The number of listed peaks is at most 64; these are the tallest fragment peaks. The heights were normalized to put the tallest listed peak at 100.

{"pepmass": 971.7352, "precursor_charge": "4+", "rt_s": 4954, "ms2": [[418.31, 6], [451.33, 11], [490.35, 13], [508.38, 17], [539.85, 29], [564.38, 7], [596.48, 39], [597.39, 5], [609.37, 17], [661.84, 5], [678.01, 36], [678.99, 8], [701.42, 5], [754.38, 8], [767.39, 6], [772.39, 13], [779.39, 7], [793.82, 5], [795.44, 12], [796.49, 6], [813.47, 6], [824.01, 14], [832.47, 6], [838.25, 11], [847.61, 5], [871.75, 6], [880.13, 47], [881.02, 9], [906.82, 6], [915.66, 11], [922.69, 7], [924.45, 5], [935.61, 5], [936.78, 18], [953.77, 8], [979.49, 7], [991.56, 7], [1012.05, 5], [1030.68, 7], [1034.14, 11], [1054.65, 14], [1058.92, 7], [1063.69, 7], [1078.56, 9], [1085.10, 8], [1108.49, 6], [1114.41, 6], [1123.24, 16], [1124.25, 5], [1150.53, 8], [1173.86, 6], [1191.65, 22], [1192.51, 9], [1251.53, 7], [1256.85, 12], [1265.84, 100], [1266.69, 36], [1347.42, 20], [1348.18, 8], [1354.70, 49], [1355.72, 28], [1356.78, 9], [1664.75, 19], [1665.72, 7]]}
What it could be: {"[TMTpro]-VNC[Carbamidomethyl]TAEVLYPSTGQETAPEVNFTFEGETGK[TMTpro]": "99%"}
PTMs: a TMTpro tag on the N-terminus, carbamidomethylation on C3 and a TMTpro tag on K30; Chemical formula: C158[13C]14H265N37[15N]4O58S; Mass error: -0.1 ppm; Share of listed intensity explained: 64%; Bonds covered: 15 of 29; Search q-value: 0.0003; Source protein: Latexin (LXN, Q9BS40); Position in protein: 68-97
Peak identities: 451.33 [y1] | 490.35 [a2 or y2-H2O] | 508.38 [y2] | 539.85 [b7^2] | 596.48 [b8^2] | 609.37 [y3] | 678.01 [b9^2] | 779.39 [b4] | 795.44 [y5] | 796.49 [y5 13C] | 832.47 [b5-H2O] | 880.13 [y13^2] | 915.66 [y14^2] | 924.45 [y6] | 979.49 [b6] | 1030.68 [y16^2] | 1054.65 [b17-H2O^2] | 1063.69 [b17^2] | 1078.56 [b7] | 1123.24 [y18^2] | 1173.86 [y19^2] | 1191.65 [b8] | 1192.51 [b8 13C] | 1256.85 [y21-H2O^2] | 1265.84 [y21^2] | 1347.42 [y22^2] | 1354.70 [b9] | 1355.72 [b9 13C]

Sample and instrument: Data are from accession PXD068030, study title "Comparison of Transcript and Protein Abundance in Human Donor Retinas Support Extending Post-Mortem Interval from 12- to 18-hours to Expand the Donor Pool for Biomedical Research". Organism(s): Homo sapiens. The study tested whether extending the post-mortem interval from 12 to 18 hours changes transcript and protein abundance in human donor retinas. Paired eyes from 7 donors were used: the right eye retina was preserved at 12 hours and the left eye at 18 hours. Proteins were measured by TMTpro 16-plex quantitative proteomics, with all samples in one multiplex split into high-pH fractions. Protease used: trypsin. MS2 spectra: CID, acquired on Orbitrap Eclipse. MS2 resolution: low (0.5 m/z tolerance).